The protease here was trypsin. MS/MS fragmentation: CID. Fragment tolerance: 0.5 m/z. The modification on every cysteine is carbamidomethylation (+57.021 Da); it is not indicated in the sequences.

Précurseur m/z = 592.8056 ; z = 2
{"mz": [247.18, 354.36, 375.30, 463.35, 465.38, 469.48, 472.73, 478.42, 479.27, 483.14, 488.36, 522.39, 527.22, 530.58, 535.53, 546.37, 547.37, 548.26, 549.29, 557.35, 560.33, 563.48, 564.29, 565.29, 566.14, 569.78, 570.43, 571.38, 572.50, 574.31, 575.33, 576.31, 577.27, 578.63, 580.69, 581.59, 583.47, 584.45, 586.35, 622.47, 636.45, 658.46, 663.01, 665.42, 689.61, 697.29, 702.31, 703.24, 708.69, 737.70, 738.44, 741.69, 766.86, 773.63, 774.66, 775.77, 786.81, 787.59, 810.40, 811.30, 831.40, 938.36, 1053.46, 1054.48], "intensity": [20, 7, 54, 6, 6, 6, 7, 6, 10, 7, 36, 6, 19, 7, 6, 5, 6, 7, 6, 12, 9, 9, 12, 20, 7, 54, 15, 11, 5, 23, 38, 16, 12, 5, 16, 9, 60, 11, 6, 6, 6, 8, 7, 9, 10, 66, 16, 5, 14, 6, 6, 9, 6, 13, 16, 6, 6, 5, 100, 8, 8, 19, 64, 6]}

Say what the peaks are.
| m/z | ion |
|---|---|
| 247.18 | y(2) +DI |
| 375.30 | y(3) +K |
| 488.36 | y(4) +I |
| 702.31 | y(6) +DV |
| 831.40 | y(7) +E |
| 472.73 | y(8) 2+ +L |
| 354.36 | b(3) +[-17.0265]-QEL |
| 483.14 | b(4) +E |
| 697.29 | b(6) +DV |
| 810.40 | b(7) +I |
| 938.36 | b(8) +K |
| 1053.46 | b(9) +D |
| 527.22 | b(9) 2+ |
| 465.38 | b(4)-H2O |
| 583.47 | parent-H2O 2+ |
| 703.24 | y(6) iso1 |
| 811.30 | b(7) iso1 |
| 1054.48 | b(9) iso1 |

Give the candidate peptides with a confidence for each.
[-17.0265]-QELEDVIKDI - 0.99

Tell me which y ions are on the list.
y2, y3, y4, y6, y7 and y8.

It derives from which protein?
Proteasome subunit alpha type (A0A8W8LRN8), residues 232 to 241 (not unique: other genes encoding it, 1).

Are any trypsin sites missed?
1: after K8.